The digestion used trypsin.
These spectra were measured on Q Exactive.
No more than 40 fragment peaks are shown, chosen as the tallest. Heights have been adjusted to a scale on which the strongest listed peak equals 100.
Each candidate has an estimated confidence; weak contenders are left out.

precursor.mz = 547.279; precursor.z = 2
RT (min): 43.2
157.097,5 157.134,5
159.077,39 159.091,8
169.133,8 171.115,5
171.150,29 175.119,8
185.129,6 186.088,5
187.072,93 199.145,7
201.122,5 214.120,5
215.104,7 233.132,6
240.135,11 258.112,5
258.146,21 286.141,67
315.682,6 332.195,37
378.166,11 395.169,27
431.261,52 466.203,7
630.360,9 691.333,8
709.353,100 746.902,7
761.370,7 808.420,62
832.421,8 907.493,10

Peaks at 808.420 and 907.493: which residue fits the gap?
The peaks are 99.073 apart, matching valine (V) with residue mass 99.068.

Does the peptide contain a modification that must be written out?
No, none to report.

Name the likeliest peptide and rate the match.
1. GEVVYDVGQK: confident

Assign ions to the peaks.
y6	709.353
b2	187.072
b3	286.141
y7	808.420
y4	431.261
a2	159.077
y3	332.195
internal-VV-CO	171.150
a3	258.146
internal-VYD	378.166
y8	907.493
internal-DV	215.104
internal-VV	199.145
internal-VG	157.097
internal-GQ	186.088

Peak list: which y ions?
y3, y4, y6, y7 and y8.

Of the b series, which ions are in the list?
b2 and b3.

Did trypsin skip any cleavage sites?
None present.